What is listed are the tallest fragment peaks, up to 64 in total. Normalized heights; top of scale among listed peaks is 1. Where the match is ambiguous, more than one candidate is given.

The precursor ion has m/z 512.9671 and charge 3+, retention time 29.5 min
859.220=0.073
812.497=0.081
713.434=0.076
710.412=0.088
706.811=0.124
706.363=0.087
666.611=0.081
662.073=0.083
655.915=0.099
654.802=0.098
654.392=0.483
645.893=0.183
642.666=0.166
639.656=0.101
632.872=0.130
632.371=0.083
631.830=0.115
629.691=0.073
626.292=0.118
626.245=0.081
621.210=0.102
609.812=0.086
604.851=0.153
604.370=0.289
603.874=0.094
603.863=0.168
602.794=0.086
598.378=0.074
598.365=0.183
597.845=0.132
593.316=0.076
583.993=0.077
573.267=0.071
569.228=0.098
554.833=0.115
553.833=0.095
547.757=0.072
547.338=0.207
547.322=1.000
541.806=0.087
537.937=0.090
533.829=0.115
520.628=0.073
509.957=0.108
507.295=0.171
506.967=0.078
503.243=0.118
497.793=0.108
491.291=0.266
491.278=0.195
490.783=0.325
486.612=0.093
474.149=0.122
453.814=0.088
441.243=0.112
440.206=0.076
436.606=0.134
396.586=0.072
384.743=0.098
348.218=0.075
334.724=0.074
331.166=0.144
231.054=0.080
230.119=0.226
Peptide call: RDKVVPVADIITPN
Reliability: strong
Chemical formula: C68H117N19O21; Error: +8.0 ppm; Backbone bonds with an ion: 6 of 13; Organism: Mus musculus
Peak assignments: 547.322 b10++; 654.392 b12++; 490.783 b9++; 230.119 y2; 598.365 b5; 507.295 precursor-NH3+++; 603.863 b11++; 331.166 y3; 506.967 precursor-H2O+++; 348.218 b6++

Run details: The sample originates from Mus musculus. Recorded for this sample: material: liver; extract: endogenous peptide extract. The workflow contained no protease digestion step. Tandem mass spectra were obtained on timsTOF HT.